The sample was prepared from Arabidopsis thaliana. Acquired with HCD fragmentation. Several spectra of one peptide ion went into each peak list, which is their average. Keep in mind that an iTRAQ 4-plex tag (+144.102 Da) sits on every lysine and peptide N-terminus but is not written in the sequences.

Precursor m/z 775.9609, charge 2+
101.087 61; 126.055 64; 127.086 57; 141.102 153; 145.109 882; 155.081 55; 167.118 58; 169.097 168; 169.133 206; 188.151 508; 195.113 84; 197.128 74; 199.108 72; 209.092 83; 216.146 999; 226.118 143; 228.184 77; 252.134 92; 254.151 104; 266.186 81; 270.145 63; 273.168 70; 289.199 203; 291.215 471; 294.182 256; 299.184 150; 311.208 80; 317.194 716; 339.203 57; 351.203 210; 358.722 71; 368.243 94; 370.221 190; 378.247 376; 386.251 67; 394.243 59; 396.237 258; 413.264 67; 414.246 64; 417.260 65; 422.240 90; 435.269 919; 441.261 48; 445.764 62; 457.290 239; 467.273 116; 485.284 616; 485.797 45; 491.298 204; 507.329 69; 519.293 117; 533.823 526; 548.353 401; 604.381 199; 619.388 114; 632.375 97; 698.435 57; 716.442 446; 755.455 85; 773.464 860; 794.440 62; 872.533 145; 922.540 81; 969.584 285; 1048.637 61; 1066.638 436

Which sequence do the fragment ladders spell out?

For the precursor at m/z 775.9609 in charge state 2+, the neutral mass is 1549.907 Da.

For the y series, read from the C-terminus and start from water plus a proton (19.018):
y1 291.215: +272.197 = K(+144.10)
y2 378.247: +87.032 = S
y3 435.269: +57.022 = G
y4 548.353: +113.084 = L/I
y5 619.388: +71.035 = A
y6 716.442: +97.054 = P
y7 773.464: +57.022 = G
y8 872.533: +99.069 = V
y9 969.584: +97.051 = P
y10 1066.638: +97.054 = P
Gap from the last y ion to MH+: 484.28 = residues left unassigned

b ions: N-terminus first, starting mass one proton (1.007):
b1 216.146: +215.139 = A with the terminal +144.10
b2 317.194: +101.048 = T
b3 414.246: +97.052 = P
b4 485.284: +71.038 = A

The peptide in the match is ATPAPPVGPALGSK, at 1549.907 Da by calculation. Caveat: nothing in these steps tells L from I.

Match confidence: very high, 99%
Explained peaks: 127.086 = internal GP-CO, 141.102 = internal PA-CO, 145.109 = intact tag, 155.081 = internal GP, 167.118 = internal PP-CO, 169.097 = internal PA, 169.133 = internal PV-CO, 188.151 = a1, 195.113 = internal PP, 197.128 = internal PV, 199.108 = internal TP, 216.146 = b1, 226.118 = internal GPA, 252.134 = internal TPA-H2O, 254.151 = internal PVG, 270.145 = internal TPA, 289.199 = a2, 291.215 = y1, 294.182 = internal PPV, 299.184 = b2-H2O, 317.194 = b2, 339.203 = internal GPAL, 351.203 = internal PPVG, 378.247 = y2, 386.251 = a3, 396.237 = b3-H2O, 414.246 = b3, 417.260 = y3-H2O, 422.240 = internal PVGPA, 435.269 = y3, 457.290 = a4, 467.273 = b4-H2O, 485.284 = b4, 519.293 = internal PAPPVG, 533.823 = y10++, 548.353 = y4, 619.388 = y5, 698.435 = y6-H2O, 716.442 = y6, 755.455 = y7-H2O, 773.464 = y7, 872.533 = y8, 969.584 = y9, 1048.637 = y10-H2O, 1066.638 = y10